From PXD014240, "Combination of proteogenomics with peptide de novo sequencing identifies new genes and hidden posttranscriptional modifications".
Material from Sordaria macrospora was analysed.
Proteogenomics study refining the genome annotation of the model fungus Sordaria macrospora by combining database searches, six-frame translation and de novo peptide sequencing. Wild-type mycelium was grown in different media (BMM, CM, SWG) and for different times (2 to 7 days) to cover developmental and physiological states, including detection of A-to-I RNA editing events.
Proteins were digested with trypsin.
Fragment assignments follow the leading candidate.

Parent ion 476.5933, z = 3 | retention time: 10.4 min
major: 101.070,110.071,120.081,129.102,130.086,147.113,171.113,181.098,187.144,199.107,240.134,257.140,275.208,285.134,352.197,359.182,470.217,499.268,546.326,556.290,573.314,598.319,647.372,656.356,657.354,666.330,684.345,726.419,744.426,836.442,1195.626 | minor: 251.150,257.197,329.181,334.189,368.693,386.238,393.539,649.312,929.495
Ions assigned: 147.113: y1 +K | 275.208: y2 +K | 546.326: y5 +AAE | 647.372: y6 +T | 744.426: y7 +P | 352.197: b3 +TLH | 499.268: b4 +F | 556.290: b5 +G | 684.345: b6 +Q | 129.102: y1-H2O | 130.086: y1-NH3 | 257.197: y2-H2O | 386.238: y3-H2O | 726.419: y7-H2O | 1195.626: y11-H2O | 598.319: y11-H2O 2+ | 334.189: b3-H2O | 666.330: b6-H2O | 187.144: a2 | 656.356: a6 | 171.113: int(PT-CO) | 181.098: int(PT-H2O) | 199.107: int(PT) | 251.150: int(LH) | 257.140: int(HF-CO) | 285.134: int(HF) | 329.181: int(AEK) | 470.217: int(HFGQ) | 101.070: Q immonium | 110.071: H immonium | 120.081: F immonium
Rank 1: TLHFGQPTAAEKK (confidence 99%)
Calculated mass: 1426.7569 Da; Precursor mass error: +0.8 ppm; Share of listed intensity explained: 86%; Backbone bonds with an ion: 8 of 12; Observed mass: 1426.758 Da